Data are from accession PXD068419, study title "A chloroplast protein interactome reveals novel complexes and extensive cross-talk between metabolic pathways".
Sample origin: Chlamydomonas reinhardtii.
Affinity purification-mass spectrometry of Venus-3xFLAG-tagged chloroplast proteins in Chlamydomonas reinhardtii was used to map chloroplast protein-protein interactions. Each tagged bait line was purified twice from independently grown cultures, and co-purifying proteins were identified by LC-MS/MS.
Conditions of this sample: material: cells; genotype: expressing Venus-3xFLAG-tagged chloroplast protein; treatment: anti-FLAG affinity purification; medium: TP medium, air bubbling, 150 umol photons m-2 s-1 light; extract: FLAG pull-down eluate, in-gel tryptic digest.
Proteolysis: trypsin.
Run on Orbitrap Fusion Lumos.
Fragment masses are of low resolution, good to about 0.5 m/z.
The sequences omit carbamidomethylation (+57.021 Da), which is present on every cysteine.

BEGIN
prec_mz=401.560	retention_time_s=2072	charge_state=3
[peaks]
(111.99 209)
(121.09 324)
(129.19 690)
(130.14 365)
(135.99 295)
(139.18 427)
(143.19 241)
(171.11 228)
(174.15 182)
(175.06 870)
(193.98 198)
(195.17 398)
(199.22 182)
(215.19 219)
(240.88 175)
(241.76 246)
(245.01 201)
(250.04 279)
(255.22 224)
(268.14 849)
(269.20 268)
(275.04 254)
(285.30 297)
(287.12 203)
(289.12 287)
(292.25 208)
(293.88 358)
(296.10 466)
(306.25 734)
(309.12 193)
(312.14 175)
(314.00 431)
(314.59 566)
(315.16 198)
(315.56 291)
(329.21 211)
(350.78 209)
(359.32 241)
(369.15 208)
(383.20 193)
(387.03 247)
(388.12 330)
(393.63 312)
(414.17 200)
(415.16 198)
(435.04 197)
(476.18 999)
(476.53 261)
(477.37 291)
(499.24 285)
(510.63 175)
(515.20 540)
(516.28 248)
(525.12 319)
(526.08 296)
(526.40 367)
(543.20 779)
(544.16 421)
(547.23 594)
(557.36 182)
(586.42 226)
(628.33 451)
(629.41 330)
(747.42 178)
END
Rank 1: KREELAGLMR
ID confidence: 98%
Modifications: none; Molecular formula: C50H91N17O15S; Theoretical neutral mass: 1201.6601 Da; Source protein: 60S ribosomal protein L36 (CHLRE_12g484050v5, A8JHU2); Protein positions: 85-94; Species: Chlamydomonas reinhardtii
Matched peaks:
476.18,y4
175.06,y1
268.14,b2-NH3
543.20,b4
306.25,y2
547.23,y5
515.20,b9²⁺ or a4
289.12,y2-NH3
143.19,b2²⁺
414.17,b3